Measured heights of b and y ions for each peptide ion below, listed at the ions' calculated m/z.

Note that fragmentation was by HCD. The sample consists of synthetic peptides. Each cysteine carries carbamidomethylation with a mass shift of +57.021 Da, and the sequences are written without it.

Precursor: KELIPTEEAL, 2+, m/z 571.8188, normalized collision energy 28
132.102 = 335 y1
203.139 = 284 y2
258.145 = 187 b2
332.182 = 25 y3
371.229 = 148 b3
406.232 = 22 b7++
461.224 = 22 y4
470.753 = 72 b8++
484.313 = 1000 b4
506.271 = 46 b9++
562.272 = 19 y5
581.366 = 30 b5
659.325 = 777 y6
682.413 = 85 b6
772.409 = 38 y7
811.456 = 290 b7
940.499 = 590 b8
1011.536 = 387 b9

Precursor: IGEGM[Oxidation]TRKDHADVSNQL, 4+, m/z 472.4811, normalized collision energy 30
132.102 = 947 y1
171.113 = 420 b2
260.160 = 37 y2
300.155 = 94 b3
357.177 = 41 b4
381.184 = 69 b7++
381.185 = 69 b10+++
443.207 = 199 b12+++
476.230 = 290 b13+++
505.240 = 277 b14+++
543.255 = 409 b15+++
571.275 = 173 b10++
606.793 = 104 b11++
664.307 = 342 b12++
713.841 = 299 b13++
757.357 = 511 b14++
814.378 = 1000 b15++

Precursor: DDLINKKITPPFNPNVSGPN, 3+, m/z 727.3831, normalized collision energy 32
133.061 = 91 y1
230.114 = 1000 y2
231.061 = 82 b2
287.135 = 424 y3
344.145 = 439 b3
374.167 = 189 y4
457.229 = 118 b4
470.777 = 11 b8++
473.235 = 26 y5
521.301 = 36 b9++
569.827 = 14 b10++
571.272 = 29 b5
618.353 = 22 b11++
684.331 = 66 y7
691.888 = 49 b12++
699.367 = 47 b6
748.909 = 216 b13++
797.435 = 26 b14++
827.462 = 41 b7
854.457 = 194 b15++
903.991 = 75 b16++
940.546 = 46 b8
947.507 = 36 b17++
976.018 = 51 b18++
1041.594 = 154 b9

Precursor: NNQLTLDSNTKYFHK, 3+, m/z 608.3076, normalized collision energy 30
147.113 = 567 y1
229.093 = 283 b2
284.172 = 154 y2
357.152 = 271 b3
431.240 = 65 y3
512.764 = 124 y8++
570.278 = 304 y9++
594.303 = 139 y4
626.820 = 324 y10++
677.344 = 1000 y11++
722.398 = 98 y5
733.886 = 625 y12++
797.915 = 203 y13++
823.446 = 75 y6

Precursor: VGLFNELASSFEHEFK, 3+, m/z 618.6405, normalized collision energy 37
147.113 = 166 y1
157.097 = 284 b2
270.181 = 213 b3
294.181 = 179 y2
423.224 = 110 y3
462.217 = 77 y7++
505.733 = 95 y8++
560.283 = 534 y4
662.314 = 75 y11++
689.325 = 207 y5
719.336 = 96 y12++
836.394 = 188 y6
923.426 = 380 y7
1010.458 = 883 y8
1081.495 = 1000 y9
1194.579 = 369 y10
1323.622 = 162 y11

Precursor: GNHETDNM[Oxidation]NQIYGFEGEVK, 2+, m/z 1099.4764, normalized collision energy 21
147.113 = 62 y1
246.181 = 257 y2
309.131 = 219 b3
432.245 = 584 y4
438.173 = 595 b4
539.221 = 279 b5
561.288 = 359 y5
654.248 = 471 b6
708.356 = 143 y6
765.378 = 807 y7
768.291 = 192 b7
883.857 = 76 b15++
915.326 = 132 b8
928.441 = 847 y8
976.889 = 201 b17++
1013.944 = 1000 y17++
1026.424 = 512 b18++
1029.369 = 121 b9
1041.525 = 354 y9
1157.428 = 233 b10
1169.584 = 69 y10
1270.512 = 601 b11
1283.627 = 169 y11
1430.662 = 79 y12
1433.575 = 584 b12
1544.705 = 286 y13
1637.665 = 179 b14
1659.732 = 160 y14
1760.780 = 346 y15
1766.708 = 212 b15
1889.822 = 122 y16
1952.772 = 104 b17

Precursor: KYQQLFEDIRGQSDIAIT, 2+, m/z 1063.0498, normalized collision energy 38
120.066 = 57 y1
233.150 = 108 y2
292.166 = 459 b2
420.224 = 421 b3
548.283 = 79 b4
661.349 = 202 b10++
661.367 = 202 b5
753.889 = 35 b12++
808.435 = 64 b6
854.918 = 957 b14++
911.460 = 99 b15++
937.478 = 57 b7
946.979 = 96 b16++
960.511 = 132 y9
1052.505 = 145 b8
1073.595 = 1000 y10
1188.622 = 169 y11
1317.664 = 247 y12
1464.733 = 189 y13

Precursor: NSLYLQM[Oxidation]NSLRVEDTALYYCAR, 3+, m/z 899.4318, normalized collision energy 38
175.119 = 635 y1
202.082 = 619 b2
315.166 = 1000 b3
406.187 = 140 y3
478.230 = 143 b4
569.250 = 182 y4
732.313 = 324 y5
815.406 = 188 y13++
845.397 = 182 y6
858.922 = 135 y14++
915.944 = 190 y15++
916.435 = 295 y7
1017.482 = 659 y8
1053.491 = 220 y17++
1132.509 = 193 y9
1360.620 = 227 y11

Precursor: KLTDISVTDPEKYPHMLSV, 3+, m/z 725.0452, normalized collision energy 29
118.086 = 358 y1
205.118 = 384 y2
242.186 = 219 b2
286.176 = 69 b5++
318.202 = 100 y3
449.243 = 77 y4
458.261 = 214 b4
571.345 = 236 b5
586.302 = 219 y5
600.808 = 1000 y10++
683.354 = 394 y6
745.891 = 176 b13++
794.417 = 279 b14++
846.418 = 236 y7
858.437 = 177 y15++
862.946 = 499 b15++
915.951 = 129 y16++
928.467 = 219 b16++
966.475 = 340 y17++
973.520 = 649 b9
974.513 = 464 y8
1023.017 = 212 y18++
1200.608 = 264 y10

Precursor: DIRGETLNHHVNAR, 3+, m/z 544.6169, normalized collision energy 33
175.119 = 153 y1
229.118 = 26 b2
246.156 = 42 y2
298.667 = 773 y5++
336.669 = 9 b6++
360.199 = 275 y3
367.196 = 369 y6++
385.219 = 43 b3
424.218 = 88 y7++
442.241 = 32 b4
450.233 = 9 b8++
459.267 = 917 y4
480.760 = 23 y8++
518.762 = 158 b9++
531.284 = 81 y9++
571.283 = 88 b5
587.292 = 126 b10++
596.326 = 1000 y5
624.316 = 97 y11++
636.826 = 53 b11++
672.331 = 143 b6
693.847 = 176 b12++
702.366 = 12 y12++
729.366 = 39 b13++
733.385 = 142 y6
785.415 = 159 b7
847.428 = 68 y7
899.458 = 538 b8
1036.517 = 253 b9

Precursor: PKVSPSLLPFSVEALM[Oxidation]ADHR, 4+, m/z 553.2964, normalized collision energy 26
156.593 = 3 y2++
175.119 = 21 y1
226.155 = 16 b2
249.625 = 6 y4++
298.674 = 8 b6++
312.178 = 92 y2
323.142 = 9 y5++
325.223 = 7 b3
355.216 = 103 b7++
379.684 = 5 y6++
411.758 = 141 b8++
412.255 = 80 b4
415.203 = 7 y7++
427.205 = 16 y3
460.284 = 8 b9++
463.559 = 395 y12+++
479.724 = 15 y8++
498.242 = 36 y4
501.254 = 27 y13+++
529.258 = 22 y9++
572.774 = 132 y10++
577.334 = 4 b11++
596.340 = 45 b6
600.310 = 8 y16+++
645.277 = 42 y5
646.309 = 103 y11++
694.835 = 1000 y12++
709.424 = 367 b7
726.909 = 13 b14++
751.377 = 69 y13++
807.919 = 9 y14++
822.508 = 157 b8
829.398 = 40 y7
958.441 = 45 y8
1057.510 = 11 y9
1144.542 = 34 y10

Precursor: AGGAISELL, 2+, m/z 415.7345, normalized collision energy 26
129.066 = 254 b2
132.102 = 1000 y1
245.186 = 363 y2
257.124 = 332 b4
586.283 = 525 b7
699.367 = 682 b8

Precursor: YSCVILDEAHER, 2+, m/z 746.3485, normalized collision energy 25
175.119 = 70 y1
251.103 = 68 b2
304.162 = 92 y2
411.133 = 306 b3
435.209 = 9 y7++
441.220 = 132 y3
491.751 = 38 y8++
510.202 = 341 b4
512.258 = 145 y4
541.285 = 28 y9++
621.301 = 572 y10++
623.286 = 217 b5
641.300 = 250 y5
664.817 = 307 y11++
736.370 = 76 b6
756.327 = 612 y6
851.397 = 47 b7
869.411 = 1000 y7
980.439 = 20 b8
982.495 = 958 y8
1051.476 = 21 b9
1081.564 = 310 y9
1188.535 = 40 b10
1241.594 = 95 y10
1317.578 = 33 b11
1328.626 = 31 y11